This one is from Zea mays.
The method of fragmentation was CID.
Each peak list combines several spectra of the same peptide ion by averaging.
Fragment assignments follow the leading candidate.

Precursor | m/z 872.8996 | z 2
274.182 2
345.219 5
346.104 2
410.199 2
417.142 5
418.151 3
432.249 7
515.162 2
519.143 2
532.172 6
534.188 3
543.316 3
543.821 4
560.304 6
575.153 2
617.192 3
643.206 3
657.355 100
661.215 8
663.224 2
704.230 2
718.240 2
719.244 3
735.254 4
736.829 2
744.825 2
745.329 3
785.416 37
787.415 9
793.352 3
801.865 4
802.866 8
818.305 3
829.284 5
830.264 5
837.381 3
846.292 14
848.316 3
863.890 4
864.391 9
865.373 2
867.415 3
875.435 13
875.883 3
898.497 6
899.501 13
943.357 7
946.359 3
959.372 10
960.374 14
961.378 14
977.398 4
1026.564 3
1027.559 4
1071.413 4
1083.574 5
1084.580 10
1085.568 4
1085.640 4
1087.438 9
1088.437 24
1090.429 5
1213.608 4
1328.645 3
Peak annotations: 274.18 = y2 +VR, 345.22 = y3 +A, 432.25 = y4 +S, 560.30 = y6 +GA, 657.36 = y7 +P, 785.42 = y8 +Q, 898.50 = y9 +I, 1027.56 = y10 +Q[Deamidated], 1084.58 = y11 +G, 1213.61 = y12 +E, 1328.65 = y13 +D, 744.83 = y14(2+) +C[Carbamidomethyl], 801.87 = y15(2+) +N, 837.38 = y16(2+) +A, 417.14 = b4, 532.17 = b5 +D, 661.22 = b6 +E, 718.24 = b7 +G, 960.37 = b9 +Q[Deamidated]I, 1088.44 = b10 +Q, 793.35 = y15-NH3(2+), 515.16 = b5-NH3, 643.21 = b6-H2O, 829.28 = b8-H2O, 830.26 = b8-NH3, 943.36 = b9-NH3, 1071.41 = b10-NH3, 863.89 = precursor-H2O(2+), 864.39 = precursor-NH3(2+), 519.14 = int. NC[Carbamidomethyl]DE, 418.15 = b4 isotope, 745.33 = y14(2+) isotope, 961.38 = b9 isotope, 1085.57 = y11 isotope
Proposed sequence: AANC[Carbamidomethyl]DEGQ[Deamidated]IQPGASAVR
Probability correct: 90%
Next best: AANC[Carbamidomethyl]DEGQIQ[Deamidated]PGASAVR (10%)
The doubt is over which residue is modified.
Modified residues: carbamidomethylation on C4 and deamidation on Q8
Elemental formula: C69H113N23O28S
Explained intensity: 68%
Order not shown by the fragments: G12-A13, V16-R17